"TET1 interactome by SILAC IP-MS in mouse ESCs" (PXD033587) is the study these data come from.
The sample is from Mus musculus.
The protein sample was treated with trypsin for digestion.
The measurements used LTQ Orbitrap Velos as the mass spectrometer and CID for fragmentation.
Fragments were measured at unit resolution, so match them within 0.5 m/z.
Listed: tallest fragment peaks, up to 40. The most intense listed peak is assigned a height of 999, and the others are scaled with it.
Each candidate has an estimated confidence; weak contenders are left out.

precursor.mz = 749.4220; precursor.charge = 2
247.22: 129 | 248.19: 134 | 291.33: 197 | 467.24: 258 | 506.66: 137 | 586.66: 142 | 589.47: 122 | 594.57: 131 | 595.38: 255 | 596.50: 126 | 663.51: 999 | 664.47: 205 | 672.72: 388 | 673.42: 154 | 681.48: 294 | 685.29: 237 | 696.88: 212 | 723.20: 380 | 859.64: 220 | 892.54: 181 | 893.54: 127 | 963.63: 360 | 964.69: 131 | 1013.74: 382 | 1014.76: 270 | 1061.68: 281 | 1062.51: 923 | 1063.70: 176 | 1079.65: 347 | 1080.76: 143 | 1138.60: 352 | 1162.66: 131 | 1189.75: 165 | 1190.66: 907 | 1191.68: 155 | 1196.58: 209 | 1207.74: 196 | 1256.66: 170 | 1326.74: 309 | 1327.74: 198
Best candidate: QLQDER[Label:13C(6)15N(4)]EAVQK[Label:13C(6)15N(2)]K[Label:13C(6)15N(2)]
Chance of being right: 0.99
PTMs: a heavy SILAC label on R6, a heavy SILAC label on K11 and a heavy SILAC label on K12
Precursor error: +9.2 ppm
Matched intensity: 49%
Stretches of unproven order: Q1-L2, Q3-D4, E5-E7, A8-V9
Fragment assignments: y2 (291.33) | y5 (589.47) | y8 (1013.74) | y10 (1256.66) | b9 (1079.65) | b10 (1207.74) | b11 2+ (672.72) | b4-H2O (467.24) | b7-NH3 (892.54) | b8-NH3 (963.63) | b9-H2O (1061.68) | b10-H2O (1189.75) | b10-NH3 (1190.66) | b11-NH3 (1326.74) | b7-NH3 M+1 (893.54) | b8-NH3 M+1 (964.69) | y8 M+1 (1014.76) | b9 M+1 (1080.76) | b10-NH3 M+1 (1191.68) | b11-NH3 M+1 (1327.74)